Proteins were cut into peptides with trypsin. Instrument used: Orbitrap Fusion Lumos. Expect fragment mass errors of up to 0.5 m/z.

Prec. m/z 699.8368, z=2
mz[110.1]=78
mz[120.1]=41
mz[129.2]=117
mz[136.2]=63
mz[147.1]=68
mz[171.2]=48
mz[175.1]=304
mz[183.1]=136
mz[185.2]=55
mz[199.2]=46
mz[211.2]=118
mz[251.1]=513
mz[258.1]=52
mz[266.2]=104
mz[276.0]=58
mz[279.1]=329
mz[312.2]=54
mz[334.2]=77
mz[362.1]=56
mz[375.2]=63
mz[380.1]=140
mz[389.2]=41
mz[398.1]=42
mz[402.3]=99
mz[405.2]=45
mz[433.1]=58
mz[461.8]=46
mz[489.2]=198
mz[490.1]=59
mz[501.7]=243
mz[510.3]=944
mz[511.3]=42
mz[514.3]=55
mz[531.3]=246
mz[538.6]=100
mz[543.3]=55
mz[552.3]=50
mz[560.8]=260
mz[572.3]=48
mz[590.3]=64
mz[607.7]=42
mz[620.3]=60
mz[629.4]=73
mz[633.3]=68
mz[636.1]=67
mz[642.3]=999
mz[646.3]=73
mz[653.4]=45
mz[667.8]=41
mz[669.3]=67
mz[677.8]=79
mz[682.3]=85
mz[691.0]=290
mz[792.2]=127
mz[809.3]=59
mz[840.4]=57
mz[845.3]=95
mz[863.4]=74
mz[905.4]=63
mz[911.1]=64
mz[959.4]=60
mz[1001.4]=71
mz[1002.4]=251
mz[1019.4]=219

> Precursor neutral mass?
In daltons, 1397.659, from (m/z − 1.00728) × 2.

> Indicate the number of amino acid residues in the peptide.
The peptide has 11 residues.

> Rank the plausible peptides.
{"DYTPLYDEARR": "confident"}

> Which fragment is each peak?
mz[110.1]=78 none
mz[120.1]=41 none
mz[129.2]=117 none
mz[136.2]=63 none
mz[147.1]=68 none
mz[171.2]=48 none
mz[175.1]=304 y1
mz[183.1]=136 none
mz[185.2]=55 none
mz[199.2]=46 none
mz[211.2]=118 none
mz[251.1]=513 a2
mz[258.1]=52 none
mz[266.2]=104 none
mz[276.0]=58 none
mz[279.1]=329 b2
mz[312.2]=54 none
mz[334.2]=77 none
mz[362.1]=56 b3-18
mz[375.2]=63 none
mz[380.1]=140 b3
mz[389.2]=41 none
mz[398.1]=42 none
mz[402.3]=99 y3
mz[405.2]=45 y6^2+
mz[433.1]=58 none
mz[461.8]=46 y7^2+
mz[489.2]=198 none
mz[490.1]=59 none
mz[501.7]=243 none
mz[510.3]=944 y8^2+
mz[511.3]=42 none
mz[514.3]=55 y4-17
mz[531.3]=246 y4
mz[538.6]=100 none
mz[543.3]=55 none
mz[552.3]=50 none
mz[560.8]=260 y9^2+
mz[572.3]=48 b5-18
mz[590.3]=64 b5
mz[607.7]=42 none
mz[620.3]=60 none
mz[629.4]=73 y5-17
mz[633.3]=68 none
mz[636.1]=67 none
mz[642.3]=999 y10^2+
mz[646.3]=73 y5
mz[653.4]=45 none
mz[667.8]=41 none
mz[669.3]=67 none
mz[677.8]=79 none
mz[682.3]=85 none
mz[691.0]=290 p-18^2+
mz[792.2]=127 none
mz[809.3]=59 none
mz[840.4]=57 a7
mz[845.3]=95 none
mz[863.4]=74 none
mz[905.4]=63 y7-17
mz[911.1]=64 none
mz[959.4]=60 none
mz[1001.4]=71 none
mz[1002.4]=251 none
mz[1019.4]=219 y8

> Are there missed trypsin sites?
1, on the C-terminal side of R10.

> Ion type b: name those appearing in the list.
b2, b3 and b5.

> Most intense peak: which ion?
Identity of m/z 642.3: y10^2+ - the last 10 residues (YTPLYDEARR), charge 2+.